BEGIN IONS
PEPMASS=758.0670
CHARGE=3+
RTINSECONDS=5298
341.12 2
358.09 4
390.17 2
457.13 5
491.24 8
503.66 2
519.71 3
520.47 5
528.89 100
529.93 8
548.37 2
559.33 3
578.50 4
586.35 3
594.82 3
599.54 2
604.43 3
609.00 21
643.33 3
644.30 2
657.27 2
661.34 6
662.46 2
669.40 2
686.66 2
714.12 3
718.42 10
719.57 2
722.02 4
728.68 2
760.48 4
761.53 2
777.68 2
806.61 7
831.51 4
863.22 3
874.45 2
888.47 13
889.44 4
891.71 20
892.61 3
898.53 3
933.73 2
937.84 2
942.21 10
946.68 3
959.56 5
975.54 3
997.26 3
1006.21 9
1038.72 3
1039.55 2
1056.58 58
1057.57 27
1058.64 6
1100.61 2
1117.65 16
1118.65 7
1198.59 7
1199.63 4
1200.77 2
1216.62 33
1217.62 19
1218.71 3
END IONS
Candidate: LEGTFLVNDQVPAGLNLTQDK (99%)
Calculated monoisotopic mass: 2271.1747 Da | Mass error: +2.0 ppm | Cleavages seen: 14 of 20 | Neutral mass: 2271.179 Da
Marked peaks: 390.17 = y3; 491.24 = y4; 604.43 = y5; 718.42 = y6; 831.51 = y7; 888.47 = y8; 959.56 = y9; 1056.58 = y10; 528.89 = y10^2; 578.50 = y11^2; 806.61 = y15^2; 548.37 = b5; 661.34 = b6; 760.48 = b7; 874.45 = b8; 1117.65 = b10; 559.33 = b10^2; 1216.62 = b11; 609.00 = b11^2; 891.71 = b17^2; 942.21 = b18^2; 1006.21 = b19^2; 586.35 = y5-H2O; 643.33 = b6-H2O; 1198.59 = b11-H2O; 662.46 = b6 isotope; 719.57 = y6 isotope; 761.53 = b7 isotope; 889.44 = y8 isotope; 1057.57 = y10 isotope; 1118.65 = b10 isotope; 1217.62 = b11 isotope

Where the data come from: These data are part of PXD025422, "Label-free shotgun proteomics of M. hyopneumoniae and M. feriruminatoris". Organisms in this study: Mesomycoplasma hyopneumoniae 232 and Mycoplasma feriruminatoris. Conditions of this sample: strain: 232; material: cells; medium: Hayflick medium without glucose with 0.5% sodium pyruvate; time: 48 h growth. The peptides come from proteins digested with trypsin. Spectra from LTQ Orbitrap Velos, fragmentation method CID. The fragment scans are low resolution (about ±0.5 m/z).